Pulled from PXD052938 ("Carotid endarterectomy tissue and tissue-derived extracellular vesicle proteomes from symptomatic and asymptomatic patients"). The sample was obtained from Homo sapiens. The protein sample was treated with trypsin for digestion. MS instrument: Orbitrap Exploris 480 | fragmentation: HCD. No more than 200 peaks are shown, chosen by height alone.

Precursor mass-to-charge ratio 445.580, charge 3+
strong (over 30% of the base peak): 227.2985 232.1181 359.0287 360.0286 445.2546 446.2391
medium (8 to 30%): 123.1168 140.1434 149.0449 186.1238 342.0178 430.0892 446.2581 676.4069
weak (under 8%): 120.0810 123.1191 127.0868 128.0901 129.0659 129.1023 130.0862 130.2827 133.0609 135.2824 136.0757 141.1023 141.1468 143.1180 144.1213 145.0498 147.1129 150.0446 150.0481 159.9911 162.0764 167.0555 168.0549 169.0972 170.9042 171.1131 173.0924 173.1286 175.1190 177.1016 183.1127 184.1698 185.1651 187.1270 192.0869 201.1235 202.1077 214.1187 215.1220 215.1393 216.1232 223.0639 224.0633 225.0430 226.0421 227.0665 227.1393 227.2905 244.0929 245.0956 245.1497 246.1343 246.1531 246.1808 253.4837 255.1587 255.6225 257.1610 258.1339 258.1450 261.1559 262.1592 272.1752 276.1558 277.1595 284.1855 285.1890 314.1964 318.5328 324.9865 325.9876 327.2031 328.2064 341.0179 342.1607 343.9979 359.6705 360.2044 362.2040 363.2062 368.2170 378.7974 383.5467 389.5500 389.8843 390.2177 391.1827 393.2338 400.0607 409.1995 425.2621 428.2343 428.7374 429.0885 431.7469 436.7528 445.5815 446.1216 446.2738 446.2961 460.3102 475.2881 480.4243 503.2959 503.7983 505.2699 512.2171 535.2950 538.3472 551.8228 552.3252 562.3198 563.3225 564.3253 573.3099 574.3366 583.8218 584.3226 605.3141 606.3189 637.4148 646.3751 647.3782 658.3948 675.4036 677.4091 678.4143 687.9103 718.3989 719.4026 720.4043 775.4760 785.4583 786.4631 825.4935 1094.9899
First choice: PAPPM(+15.99)STVIHIR (45%)
Measured neutral mass: 1333.718 Da
Annotation:
mz,ion
141.1023,a2
169.0972,b2
175.1190,y1
389.5500,y10^3
389.8843,y10^3 M+1
390.2177,y10^3 M+2
425.2621,y3
445.5815,prec^3
446.2391,b5-CH4SO
503.2959,y9-CH4SO^2
503.7983,y9-CH4SO^2 M+1
535.2950,y9^2
538.3472,y4
551.8228,y10-CH4SO^2
552.3252,y10-CH4SO^2 M+1
583.8218,y10^2
584.3226,y10^2 M+1
637.4148,y5
825.4935,y7